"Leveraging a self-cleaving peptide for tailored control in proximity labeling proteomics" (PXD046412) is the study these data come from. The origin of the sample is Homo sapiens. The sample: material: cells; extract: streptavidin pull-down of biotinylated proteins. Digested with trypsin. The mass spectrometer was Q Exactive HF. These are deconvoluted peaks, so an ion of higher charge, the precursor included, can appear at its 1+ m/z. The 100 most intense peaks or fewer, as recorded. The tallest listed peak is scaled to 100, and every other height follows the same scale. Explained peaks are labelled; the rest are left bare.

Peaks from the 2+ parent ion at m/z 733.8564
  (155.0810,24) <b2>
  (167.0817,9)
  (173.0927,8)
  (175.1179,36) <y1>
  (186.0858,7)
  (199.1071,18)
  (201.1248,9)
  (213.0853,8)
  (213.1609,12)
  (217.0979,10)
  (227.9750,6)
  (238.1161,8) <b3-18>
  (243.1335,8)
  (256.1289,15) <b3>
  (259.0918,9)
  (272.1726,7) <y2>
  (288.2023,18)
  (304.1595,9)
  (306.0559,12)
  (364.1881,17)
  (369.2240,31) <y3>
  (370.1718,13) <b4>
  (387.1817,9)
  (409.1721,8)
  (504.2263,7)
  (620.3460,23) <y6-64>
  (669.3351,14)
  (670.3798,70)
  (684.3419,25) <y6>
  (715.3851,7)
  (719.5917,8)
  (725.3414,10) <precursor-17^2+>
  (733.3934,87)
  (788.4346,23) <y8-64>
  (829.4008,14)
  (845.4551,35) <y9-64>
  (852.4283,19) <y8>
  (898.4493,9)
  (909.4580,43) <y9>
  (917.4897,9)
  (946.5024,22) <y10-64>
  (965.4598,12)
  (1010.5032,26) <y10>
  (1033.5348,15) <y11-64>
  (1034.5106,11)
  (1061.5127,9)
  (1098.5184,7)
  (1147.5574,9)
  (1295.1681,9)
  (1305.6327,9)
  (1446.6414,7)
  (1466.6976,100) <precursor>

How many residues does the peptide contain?
Residue count: 15.

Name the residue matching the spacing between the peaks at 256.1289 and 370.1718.
The gap amounts to 114.0429; the matching residue is asparagine (N) at residue mass 114.0429.

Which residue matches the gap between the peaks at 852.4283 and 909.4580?
Gap of 57.0297 observed, consistent with residue mass 57.0215 for glycine (G).

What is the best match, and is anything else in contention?
PGTNSTGPAPM(+15.99)APPR
Certainty: 99%

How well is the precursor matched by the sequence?
We calculate m/z 733.8565, so the error is -0.1 ppm.

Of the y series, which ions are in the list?
y1, y2, y3, y6, y8, y9 and y10.

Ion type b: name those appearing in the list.
b2, b3 and b4.

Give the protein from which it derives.
Transcription intermediary factor 1-beta (TRIM28, Q13263), residues 413 to 427.